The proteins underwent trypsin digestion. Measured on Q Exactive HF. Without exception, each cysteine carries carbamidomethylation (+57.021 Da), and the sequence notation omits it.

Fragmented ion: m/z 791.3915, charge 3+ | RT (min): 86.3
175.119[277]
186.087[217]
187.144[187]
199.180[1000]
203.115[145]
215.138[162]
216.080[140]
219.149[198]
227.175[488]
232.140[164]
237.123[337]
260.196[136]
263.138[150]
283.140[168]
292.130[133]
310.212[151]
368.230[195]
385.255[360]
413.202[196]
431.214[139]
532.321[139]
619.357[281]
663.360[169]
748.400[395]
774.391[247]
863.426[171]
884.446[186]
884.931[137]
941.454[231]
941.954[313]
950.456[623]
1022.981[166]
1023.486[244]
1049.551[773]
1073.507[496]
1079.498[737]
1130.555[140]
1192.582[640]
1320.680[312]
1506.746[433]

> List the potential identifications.
  ILTYNNFGEKLESDESFPIR - 0.90

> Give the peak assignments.
175.119 is y1, 187.144 is internal LT-CO, 199.180 is a2, 215.138 is internal LT, 227.175 is b2, 310.212 is b3-H2O, 368.230 is y3-NH3, 385.255 is y3, 532.321 is y4, 619.357 is y5, 748.400 is y6, 863.426 is y7, 941.454 is y16(2+), 941.954 is y16(2+) M+1, 950.456 is y8, 1022.981 is y17(2+), 1023.486 is y17(2+) M+1, 1073.507 is y18(2+), 1079.498 is y9, 1192.582 is y10, 1320.680 is y11, 1506.746 is y13

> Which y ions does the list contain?
y1, y3, y4, y5, y6, y7, y8, y9, y10, y11, y13, y16, y17 and y18.

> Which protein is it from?
DUF4071 domain-containing protein (SMU_606, Q8DV93), residues 120 to 139.

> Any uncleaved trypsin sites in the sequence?
1 found, after K10.

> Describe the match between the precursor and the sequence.
Computed m/z 791.3971, giving -7.1 ppm error.